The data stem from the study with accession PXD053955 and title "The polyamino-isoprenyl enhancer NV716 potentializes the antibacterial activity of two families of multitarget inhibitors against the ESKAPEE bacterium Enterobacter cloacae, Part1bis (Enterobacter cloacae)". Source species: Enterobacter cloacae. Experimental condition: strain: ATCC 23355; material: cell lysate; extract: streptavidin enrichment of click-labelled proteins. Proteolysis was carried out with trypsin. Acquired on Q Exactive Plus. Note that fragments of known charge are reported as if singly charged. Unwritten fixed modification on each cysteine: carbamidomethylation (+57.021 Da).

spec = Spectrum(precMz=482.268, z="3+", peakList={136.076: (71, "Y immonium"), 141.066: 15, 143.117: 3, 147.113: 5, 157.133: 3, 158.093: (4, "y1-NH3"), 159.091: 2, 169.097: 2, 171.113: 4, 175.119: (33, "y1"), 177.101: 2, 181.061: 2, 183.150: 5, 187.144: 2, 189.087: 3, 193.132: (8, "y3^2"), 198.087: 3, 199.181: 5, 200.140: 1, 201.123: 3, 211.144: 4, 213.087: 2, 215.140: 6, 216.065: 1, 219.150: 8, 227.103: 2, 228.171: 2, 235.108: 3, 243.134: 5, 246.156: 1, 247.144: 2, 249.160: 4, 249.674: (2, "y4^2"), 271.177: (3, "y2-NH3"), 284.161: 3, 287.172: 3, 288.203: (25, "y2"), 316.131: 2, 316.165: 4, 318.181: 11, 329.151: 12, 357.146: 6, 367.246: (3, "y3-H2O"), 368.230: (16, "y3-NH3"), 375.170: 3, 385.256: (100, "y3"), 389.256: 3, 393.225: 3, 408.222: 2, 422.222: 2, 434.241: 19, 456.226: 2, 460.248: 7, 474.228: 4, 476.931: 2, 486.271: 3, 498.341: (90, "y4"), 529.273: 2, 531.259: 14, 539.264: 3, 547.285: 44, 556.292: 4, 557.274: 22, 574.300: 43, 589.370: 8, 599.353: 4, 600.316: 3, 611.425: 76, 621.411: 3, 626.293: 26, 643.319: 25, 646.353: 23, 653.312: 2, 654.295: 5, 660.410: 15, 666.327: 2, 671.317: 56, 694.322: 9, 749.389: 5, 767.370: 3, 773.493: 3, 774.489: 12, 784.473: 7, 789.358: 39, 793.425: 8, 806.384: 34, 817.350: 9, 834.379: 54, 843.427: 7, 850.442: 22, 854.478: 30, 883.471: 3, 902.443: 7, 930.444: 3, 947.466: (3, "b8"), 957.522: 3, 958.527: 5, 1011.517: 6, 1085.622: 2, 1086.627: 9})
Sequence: LFSYDLAHIPLR (0.80)